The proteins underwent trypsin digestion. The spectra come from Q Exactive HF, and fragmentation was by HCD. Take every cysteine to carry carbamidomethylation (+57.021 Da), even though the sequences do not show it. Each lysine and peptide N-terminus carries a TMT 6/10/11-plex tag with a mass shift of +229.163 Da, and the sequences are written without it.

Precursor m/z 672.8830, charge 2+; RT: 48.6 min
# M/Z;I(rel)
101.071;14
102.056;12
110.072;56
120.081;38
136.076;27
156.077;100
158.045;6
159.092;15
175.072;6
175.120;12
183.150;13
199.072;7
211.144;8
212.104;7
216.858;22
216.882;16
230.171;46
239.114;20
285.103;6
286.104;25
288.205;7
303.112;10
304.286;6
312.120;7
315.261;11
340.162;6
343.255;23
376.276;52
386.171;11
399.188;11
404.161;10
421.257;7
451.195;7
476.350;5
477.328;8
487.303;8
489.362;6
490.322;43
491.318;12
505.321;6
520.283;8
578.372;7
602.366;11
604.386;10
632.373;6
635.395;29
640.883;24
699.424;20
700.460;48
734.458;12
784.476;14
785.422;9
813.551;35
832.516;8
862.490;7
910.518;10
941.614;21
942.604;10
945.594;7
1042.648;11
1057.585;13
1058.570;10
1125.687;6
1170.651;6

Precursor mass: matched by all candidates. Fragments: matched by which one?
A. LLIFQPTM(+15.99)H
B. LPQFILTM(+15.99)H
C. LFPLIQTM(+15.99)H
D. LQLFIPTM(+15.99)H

Answer: C, LFPLIQTM(+15.99)H.

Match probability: 0.99
Matched peaks: y1 +H = 156.077 | y2 +M(+15.99) = 303.112 | y3 +T = 404.161 | b1 +L = 343.255 | b2 +F = 490.322 | b4 +PL = 700.460 | b5 +I = 813.551 | b6 +Q = 941.614 | b7 +T = 1042.648 | y2-CH4SO = 239.114 | y2-H2O = 285.103 | y3-CH4SO = 340.162 | b8-CH4SO = 1125.687 | a1 = 315.261 | prec-CH4SO²⁺ = 640.883 | immonium Q = 101.071 | immonium H = 110.072 | immonium F = 120.081 | tag ion = 230.171